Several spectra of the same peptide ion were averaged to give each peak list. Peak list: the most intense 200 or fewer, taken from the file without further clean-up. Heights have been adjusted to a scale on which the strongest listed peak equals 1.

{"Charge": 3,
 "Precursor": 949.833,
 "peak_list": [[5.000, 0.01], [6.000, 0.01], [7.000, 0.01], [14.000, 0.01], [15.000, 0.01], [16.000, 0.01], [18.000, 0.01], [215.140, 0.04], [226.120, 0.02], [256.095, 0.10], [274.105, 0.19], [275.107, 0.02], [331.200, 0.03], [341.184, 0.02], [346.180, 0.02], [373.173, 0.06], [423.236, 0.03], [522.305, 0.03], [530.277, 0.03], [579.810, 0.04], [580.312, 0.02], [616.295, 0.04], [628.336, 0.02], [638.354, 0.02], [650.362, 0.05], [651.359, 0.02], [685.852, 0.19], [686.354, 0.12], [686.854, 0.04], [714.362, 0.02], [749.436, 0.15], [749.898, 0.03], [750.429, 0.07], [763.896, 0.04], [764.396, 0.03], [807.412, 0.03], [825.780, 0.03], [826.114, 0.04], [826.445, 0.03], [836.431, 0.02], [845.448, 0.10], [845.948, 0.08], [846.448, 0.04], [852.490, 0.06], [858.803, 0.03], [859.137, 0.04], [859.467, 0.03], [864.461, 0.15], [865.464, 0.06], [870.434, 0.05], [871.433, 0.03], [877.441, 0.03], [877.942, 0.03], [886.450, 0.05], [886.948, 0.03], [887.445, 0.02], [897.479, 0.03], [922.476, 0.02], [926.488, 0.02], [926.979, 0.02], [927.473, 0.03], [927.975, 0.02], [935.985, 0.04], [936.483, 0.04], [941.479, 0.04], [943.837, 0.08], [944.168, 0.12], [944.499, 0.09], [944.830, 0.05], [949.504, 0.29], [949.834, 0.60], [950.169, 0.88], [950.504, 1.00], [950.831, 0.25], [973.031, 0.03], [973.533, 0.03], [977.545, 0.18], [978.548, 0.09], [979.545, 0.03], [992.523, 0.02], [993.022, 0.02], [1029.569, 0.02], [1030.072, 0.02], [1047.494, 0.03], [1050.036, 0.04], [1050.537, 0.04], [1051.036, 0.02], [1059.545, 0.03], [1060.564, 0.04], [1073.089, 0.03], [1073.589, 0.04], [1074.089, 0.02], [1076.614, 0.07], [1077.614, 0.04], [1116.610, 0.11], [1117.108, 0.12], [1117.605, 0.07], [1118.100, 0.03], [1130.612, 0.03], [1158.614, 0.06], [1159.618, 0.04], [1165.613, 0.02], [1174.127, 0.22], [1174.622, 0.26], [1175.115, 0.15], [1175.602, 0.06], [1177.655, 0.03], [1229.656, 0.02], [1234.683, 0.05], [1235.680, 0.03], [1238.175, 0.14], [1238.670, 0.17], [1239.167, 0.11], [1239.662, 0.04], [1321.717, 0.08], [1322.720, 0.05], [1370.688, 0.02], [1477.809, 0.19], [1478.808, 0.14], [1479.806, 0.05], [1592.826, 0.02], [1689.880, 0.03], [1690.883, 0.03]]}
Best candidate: ASDVKDSSLRVPN(deam)GVSGTVIDVQVFTR
ID confidence: confident
Modified residues: deamidation on N13
Explained intensity: 90%
Species: Escherichia coli
Residues whose order the peaks leave open: A1-D3, F25-R27
Marked peaks: 423.24: y3, 522.31: y4, 650.36: y5, 749.44: y6, 864.46: y7, 977.55: y8, 1076.61: y9, 1177.66: y10, 1234.68: y11, 1321.72: y12, 1477.81: y14, 1592.83: y15, 1689.88: y16, 845.45: y16²⁺, 973.03: y18²⁺, 1029.57: y19²⁺, 1073.09: y20²⁺, 1116.61: y21²⁺, 1174.13: y22²⁺, 1238.18: y23²⁺, 858.80: y24³⁺, 274.11: b3, 373.17: b4, 616.30: b6, 1059.55: b10, 530.28: b10²⁺, 1158.61: b11, 579.81: b11²⁺, 628.34: b12²⁺, 1370.69: b13, 685.85: b13²⁺, 714.36: b14²⁺, 763.90: b15²⁺, 807.41: b16²⁺, 886.45: b18²⁺, 935.99: b19²⁺, 992.52: b20²⁺, 1050.04: b21²⁺, 1165.61: y22-NH3²⁺, 1229.66: y23-NH3²⁺, 256.10: b3-H2O, 877.44: b18-H2O²⁺, 926.98: b19-H2O²⁺, 1130.61: a11, 943.84: prec-H2O³⁺, 949.83: prec³⁺, 275.11: b3 M+1, 580.31: b11²⁺ M+1, 651.36: y5 M+1, 686.35: b13²⁺ M+1, 686.85: b13²⁺ M+2, 750.43: y6 M+1, 764.40: b15²⁺ M+1, 845.95: y16²⁺ M+1, 846.45: y16²⁺ M+2, 859.14: y24³⁺ M+1, 859.47: y24³⁺ M+2, 865.46: y7 M+1, 877.94: b18-H2O²⁺ M+1, 886.95: b18²⁺ M+1, 887.45: b18²⁺ M+2, 927.47: b19-H2O²⁺ M+1, 927.98: b19-H2O²⁺ M+2, 936.48: b19²⁺ M+1, 944.17: prec-H2O³⁺ M+1, 944.50: prec-H2O³⁺ M+2, 944.83: prec-H2O³⁺ M+3, 950.17: prec³⁺ M+1, 950.50: prec³⁺ M+2, 950.83: prec³⁺ M+3, 973.53: y18²⁺ M+1, 978.55: y8 M+1, 979.55: y8 M+2, 993.02: b20²⁺ M+1, 1030.07: y19²⁺ M+1, 1050.54: b21²⁺ M+1, 1051.04: b21²⁺ M+2, 1073.59: y20²⁺ M+1, 1074.09: y20²⁺ M+2, 1077.61: y9 M+1, 1117.11: y21²⁺ M+1, 1117.61: y21²⁺ M+2, 1118.10: y21²⁺ M+3, 1159.62: b11 M+1, 1174.62: y22²⁺ M+1, 1175.12: y22²⁺ M+2, 1175.60: y22²⁺ M+3, 1235.68: y11 M+1, 1238.67: y23²⁺ M+1, 1239.17: y23²⁺ M+2, 1239.66: y23²⁺ M+3, 1322.72: y12 M+1, 1478.81: y14 M+1, 1479.81: y14 M+2, 1690.88: y16 M+1

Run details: Sample organism: Escherichia coli. Ions fragmented via HCD.